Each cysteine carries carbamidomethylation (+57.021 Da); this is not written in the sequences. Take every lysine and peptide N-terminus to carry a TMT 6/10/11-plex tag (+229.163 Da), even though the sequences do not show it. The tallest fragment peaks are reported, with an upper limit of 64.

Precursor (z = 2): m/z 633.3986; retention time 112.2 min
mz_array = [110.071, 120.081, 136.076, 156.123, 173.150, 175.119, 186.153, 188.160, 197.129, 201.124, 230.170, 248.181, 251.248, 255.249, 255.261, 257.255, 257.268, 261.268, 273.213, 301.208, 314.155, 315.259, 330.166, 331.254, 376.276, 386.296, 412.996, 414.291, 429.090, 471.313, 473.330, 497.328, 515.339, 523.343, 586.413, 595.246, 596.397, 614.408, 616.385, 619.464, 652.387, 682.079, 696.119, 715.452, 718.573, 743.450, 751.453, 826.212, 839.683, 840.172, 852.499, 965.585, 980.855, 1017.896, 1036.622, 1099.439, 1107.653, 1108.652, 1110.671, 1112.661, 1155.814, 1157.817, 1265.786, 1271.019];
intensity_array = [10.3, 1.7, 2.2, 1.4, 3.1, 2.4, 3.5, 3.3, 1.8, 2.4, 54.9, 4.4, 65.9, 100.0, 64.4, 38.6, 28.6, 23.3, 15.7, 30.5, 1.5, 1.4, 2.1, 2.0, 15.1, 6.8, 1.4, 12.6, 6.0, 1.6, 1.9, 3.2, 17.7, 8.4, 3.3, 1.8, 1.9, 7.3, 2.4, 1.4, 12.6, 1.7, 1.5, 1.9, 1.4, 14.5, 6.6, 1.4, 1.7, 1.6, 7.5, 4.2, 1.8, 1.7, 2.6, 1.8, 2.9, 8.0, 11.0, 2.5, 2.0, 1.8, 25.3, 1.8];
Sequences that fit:
  AITVEFK (confidence 0.99)
Modified residues: only the fixed ones | Elemental formula: C54[13C]8H102N10[15N]2O15 | Calculated mass: 1264.7797 Da | Precursor error: +2.4 ppm | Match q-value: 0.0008 | Order taken from the database: none
Interpreted peaks: 376.276 [y1], 523.343 [y2], 652.387 [y3], 751.453 [y4], 852.499 [y5], 965.585 [y6], 301.208 [b1], 414.291 [b2], 515.339 [b3], 614.408 [b4], 743.450 [b5], 497.328 [b3-18], 596.397 [b4-18], 273.213 [a1], 386.296 [a2], 586.413 [a4], 715.452 [a5], 1265.786 [prec], 330.166 [internal TVE], 120.081 [imm F], 230.170 [whole tag]

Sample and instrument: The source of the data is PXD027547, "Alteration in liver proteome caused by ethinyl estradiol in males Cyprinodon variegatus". The sample was obtained from Cyprinodon variegatus. Sample details: run type: fraction series; material: liver; sex: male; TMT mix: 5 ethinyl estradiol 100 ng/L pools and 5 solvent control (DMSO) pools; time: 7 days exposure. Protease used: trypsin. Data acquired on LTQ Orbitrap Elite.